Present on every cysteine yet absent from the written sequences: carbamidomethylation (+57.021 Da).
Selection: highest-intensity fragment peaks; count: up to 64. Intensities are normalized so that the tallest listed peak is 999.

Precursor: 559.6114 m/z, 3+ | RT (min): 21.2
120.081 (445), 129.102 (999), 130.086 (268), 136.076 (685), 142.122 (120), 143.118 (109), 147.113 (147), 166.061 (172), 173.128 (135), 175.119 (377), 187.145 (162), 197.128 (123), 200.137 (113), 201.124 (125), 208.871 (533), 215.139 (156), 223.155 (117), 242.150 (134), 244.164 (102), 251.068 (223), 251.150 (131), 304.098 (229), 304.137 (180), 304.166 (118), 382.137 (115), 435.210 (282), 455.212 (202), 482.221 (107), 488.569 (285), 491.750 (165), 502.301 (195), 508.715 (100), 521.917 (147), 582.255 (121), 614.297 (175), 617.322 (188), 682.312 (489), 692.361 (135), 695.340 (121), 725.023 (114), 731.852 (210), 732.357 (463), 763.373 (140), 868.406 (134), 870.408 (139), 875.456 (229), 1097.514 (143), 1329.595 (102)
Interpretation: LTVHEDIHDDVVER
Conf.: 0.99
Formula: C71H113N21O26
Theoretical neutral mass: 1675.8166 Da
Mass error: -2.5 ppm
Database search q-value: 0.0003
Neutral mass: 1675.812 Da
Stretches of unproven order: H4-E5
What each peak is: y(1) 175.119, a(2) 187.145, b(2)-H2O 197.128, b(2) 215.139, y(2) 304.166, internal HED 382.137, y(7)++ 435.210, y(11)+++ 455.212, y(8)++ 491.750, y(4) 502.301, y(13)+++ 521.917, y(5) 617.322, y(11)++ 682.312, b(6) 695.340, y(12)++ 731.852, y(6) 732.357, y(9) 1097.514

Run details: The analysed material came from Pocillopora acuta. The enzyme used for digestion was trypsin. Instrument = Q Exactive HF; fragmentation = HCD.